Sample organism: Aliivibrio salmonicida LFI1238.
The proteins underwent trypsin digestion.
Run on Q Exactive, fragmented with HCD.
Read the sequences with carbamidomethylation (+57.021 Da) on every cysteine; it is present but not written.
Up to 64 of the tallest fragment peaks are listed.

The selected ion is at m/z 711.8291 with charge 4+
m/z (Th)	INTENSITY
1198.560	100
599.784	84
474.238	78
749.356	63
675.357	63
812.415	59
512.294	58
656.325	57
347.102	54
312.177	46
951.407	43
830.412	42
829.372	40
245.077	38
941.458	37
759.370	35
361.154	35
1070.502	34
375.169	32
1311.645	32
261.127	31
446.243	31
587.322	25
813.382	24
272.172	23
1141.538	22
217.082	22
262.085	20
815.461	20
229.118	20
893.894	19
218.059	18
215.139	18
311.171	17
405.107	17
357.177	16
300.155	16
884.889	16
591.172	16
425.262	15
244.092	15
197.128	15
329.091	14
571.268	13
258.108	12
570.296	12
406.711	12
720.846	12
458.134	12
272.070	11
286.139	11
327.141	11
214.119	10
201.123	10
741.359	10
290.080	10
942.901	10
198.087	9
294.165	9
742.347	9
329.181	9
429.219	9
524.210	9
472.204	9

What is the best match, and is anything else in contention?
IM[+15.9949]NVLGDAIDECGEIGAEEHYSIHR
P(correct): 99%

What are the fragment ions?
b2-CH4SO 197.13; SI internal 201.12; NV internal 214.12; DE-CO internal 217.08; CG internal 218.06; ID internal 229.12; GDA internal 244.09; DE internal 245.08; GAE internal 258.11; b2 261.13; M[+15.9949]N internal 262.09; EC-H2O internal 272.07; LGD internal 286.14; EC internal 290.08; y2-H2O 294.17; DAI internal 300.16; b3-CH4SO 311.17; y2 312.18; ECG-H2O internal 329.09; ECG internal 347.10; LGDA internal 357.18; M[+15.9949]NV internal 361.15; b3 375.17; DEC internal 405.11; y6++ 406.71; y3 425.26; a4 446.24; b4 474.24; y4 512.29; b5-NH3 570.30; y9++ 571.27; b5 587.32; y10++ 599.78; y11++ 656.33; y5 675.36; y12++ 720.85; b7-H2O 741.36; b7-NH3 742.35; y13++ 749.36; b7 759.37; y6 812.42; b8-NH3 813.38; y14++ 829.37; b8 830.41; y15-H2O++ 884.89; y15++ 893.89; y7 941.46; y16-NH3++ 942.90; y16++ 951.41; y8 1070.50; y9 1141.54; y10 1198.56; y11 1311.65

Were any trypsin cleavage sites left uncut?
Missed cleavages: none.